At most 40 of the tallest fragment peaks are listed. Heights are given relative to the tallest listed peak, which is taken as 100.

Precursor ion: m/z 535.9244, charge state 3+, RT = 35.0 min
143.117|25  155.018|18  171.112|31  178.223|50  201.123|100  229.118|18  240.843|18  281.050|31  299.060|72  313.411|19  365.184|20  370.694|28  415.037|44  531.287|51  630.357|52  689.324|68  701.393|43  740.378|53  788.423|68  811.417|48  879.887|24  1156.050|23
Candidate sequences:
1. DLDAGHWAPFSHPR, possible
Neutral mass: 1604.751 Da
Peak assignments: 201.123 = a2, 229.118 = b2, 370.694 = y6++, 689.324 = y12++, 740.378 = y6, 811.417 = y7
Apparently also in the isolation window: VALSAVVADAR, charge 2, m/z 536.31; its peaks: 171.112 = b2, 531.287 = y5, 630.357 = y6, 701.393 = y7, 788.423 = y8

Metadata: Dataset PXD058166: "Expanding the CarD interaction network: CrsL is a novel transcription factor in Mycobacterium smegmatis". Species of origin: Mycolicibacterium smegmatis. FLAG pull-downs were used to find interaction partners of the essential transcription factor CarD and of ApeB in Mycobacterium smegmatis. Eluates from CarD-FLAG, ApeB-FLAG and untagged wild-type strains were analysed at exponential and stationary growth phase, one run each. Conditions of this sample: material: cells; genotype: ApeB-FLAG; treatment: anhydrotetracycline induction; dose: 10 ng/mL anhydrotetracycline; time: exponential phase (6 h); medium: Middlebrook 7H9 with 0.2% glycerol and 0.05% Tween 80; extract: anti-FLAG immunoprecipitation eluate. Enzymatic digestion was performed using trypsin. Instrument used: Orbitrap Fusion Lumos. Fragmentation used: HCD.